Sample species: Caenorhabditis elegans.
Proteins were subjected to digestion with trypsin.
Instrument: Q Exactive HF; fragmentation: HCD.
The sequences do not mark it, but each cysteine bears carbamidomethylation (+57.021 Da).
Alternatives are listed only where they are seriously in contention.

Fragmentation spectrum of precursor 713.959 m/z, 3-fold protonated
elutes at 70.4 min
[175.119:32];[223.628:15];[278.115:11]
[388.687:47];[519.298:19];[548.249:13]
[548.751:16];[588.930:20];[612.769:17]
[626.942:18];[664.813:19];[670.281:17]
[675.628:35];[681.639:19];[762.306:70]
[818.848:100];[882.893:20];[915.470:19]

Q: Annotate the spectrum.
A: 175.119 = y1, 223.628 = y3^2+, 278.115 = b2, 388.687 = y6^2+, 519.298 = b4, 548.249 = y9^2+, 548.751 = y9^2+ iso1, 612.769 = y10^2+, 670.281 = y11^2+, 762.306 = y13-H3PO4^2+, 818.848 = y14-H3PO4^2+, 882.893 = y15-H3PO4^2+

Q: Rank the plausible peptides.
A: YNKIS(+79.97)DDEGFDSQDRDR, probability 0.99

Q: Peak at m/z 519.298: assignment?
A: Peak at m/z 519.298, assigned b4: the first 4 residues (YNKI), charge 1+.

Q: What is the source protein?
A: BAT2 N-terminal domain-containing protein (CELE_F52G3.1, Q9GZI0), residues 224 to 240.

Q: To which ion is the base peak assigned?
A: The ion at m/z 818.848 is y14-H3PO4^2+, corresponding to the last 14 residues (ISDDEGFDSQDRDR), charge 2+ after loss of phosphoric acid.

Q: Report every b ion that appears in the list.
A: b2 and b4.